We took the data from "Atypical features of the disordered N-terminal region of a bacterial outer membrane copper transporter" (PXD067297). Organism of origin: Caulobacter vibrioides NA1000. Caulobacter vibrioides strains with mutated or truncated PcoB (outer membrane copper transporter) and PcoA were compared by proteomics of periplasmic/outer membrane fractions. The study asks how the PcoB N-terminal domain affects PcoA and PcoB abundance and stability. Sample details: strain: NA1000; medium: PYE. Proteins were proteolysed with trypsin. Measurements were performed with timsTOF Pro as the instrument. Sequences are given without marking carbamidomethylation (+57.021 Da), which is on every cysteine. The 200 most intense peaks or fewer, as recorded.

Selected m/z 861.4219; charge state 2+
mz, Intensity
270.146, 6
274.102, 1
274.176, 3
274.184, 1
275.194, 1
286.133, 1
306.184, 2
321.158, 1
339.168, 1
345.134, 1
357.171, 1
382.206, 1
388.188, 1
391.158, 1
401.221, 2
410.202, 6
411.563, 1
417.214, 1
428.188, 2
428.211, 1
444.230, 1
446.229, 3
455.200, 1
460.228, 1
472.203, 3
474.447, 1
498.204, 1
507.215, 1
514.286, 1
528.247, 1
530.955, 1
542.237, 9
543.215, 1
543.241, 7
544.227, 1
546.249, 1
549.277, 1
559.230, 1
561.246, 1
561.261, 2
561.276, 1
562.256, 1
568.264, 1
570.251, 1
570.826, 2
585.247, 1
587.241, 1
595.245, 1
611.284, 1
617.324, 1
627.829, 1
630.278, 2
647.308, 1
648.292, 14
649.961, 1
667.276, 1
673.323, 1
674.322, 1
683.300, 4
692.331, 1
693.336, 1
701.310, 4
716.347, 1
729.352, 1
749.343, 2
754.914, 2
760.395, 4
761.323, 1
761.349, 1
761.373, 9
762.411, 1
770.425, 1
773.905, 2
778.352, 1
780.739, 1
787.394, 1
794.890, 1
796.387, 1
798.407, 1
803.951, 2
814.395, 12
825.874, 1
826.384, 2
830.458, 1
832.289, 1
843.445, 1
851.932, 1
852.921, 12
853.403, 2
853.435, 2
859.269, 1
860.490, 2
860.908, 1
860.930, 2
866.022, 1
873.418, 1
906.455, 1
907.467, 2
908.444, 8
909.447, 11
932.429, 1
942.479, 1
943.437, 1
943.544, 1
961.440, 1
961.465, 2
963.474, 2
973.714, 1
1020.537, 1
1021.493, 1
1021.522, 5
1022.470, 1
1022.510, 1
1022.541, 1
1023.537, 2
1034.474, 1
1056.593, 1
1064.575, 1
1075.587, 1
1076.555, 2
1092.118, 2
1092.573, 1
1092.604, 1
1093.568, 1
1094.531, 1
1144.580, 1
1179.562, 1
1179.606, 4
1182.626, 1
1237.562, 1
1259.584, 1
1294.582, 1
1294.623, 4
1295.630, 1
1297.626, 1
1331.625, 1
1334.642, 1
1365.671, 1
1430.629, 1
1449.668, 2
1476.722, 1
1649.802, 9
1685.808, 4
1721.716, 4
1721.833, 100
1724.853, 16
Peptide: APTSADSALFLSN[+0.9840]GDVR
Confidence: 0.98
Modified residues: deamidation on N13; Elemental formula: C73H116N20O28; Calculated monoisotopic mass: 1720.8268 Da; Matched intensity: 56%; Cleavages seen: 12 of 16; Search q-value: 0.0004; Species: Caulobacter vibrioides; Precursor neutral mass: 1720.829 Da
Assignments: 1721.83 = parent | 648.29 = y6 | 814.40 = b9 | 852.92 = parent-NH3^2 | 761.37 = y7 | 908.44 = y8 | 270.15 = b3 | 410.20 = b5-H2O | 1021.52 = y9 | 701.31 = b8 | 683.30 = b8-H2O | 1179.61 = y11 | 1294.62 = y12 | 446.23 = y4 | 472.20 = PTSAD internal | 630.28 = b7 | 561.26 = y5 | 961.47 = b10 | 357.17 = b4 | 559.23 = PTSADS internal | 796.39 = b9-H2O | 274.10 = SAD internal | 274.18 = y2 | 544.23 = y5-NH3 | 339.17 = b4-H2O | 428.21 = b5 | 943.44 = b10-H2O | 674.32 = y13-H2O^2 | 1092.57 = y10 | 1093.57 = y10 13C | 1430.63 = b15-H2O | 1259.58 = b13-NH3 | 1295.63 = y12 13C | 1365.67 = y13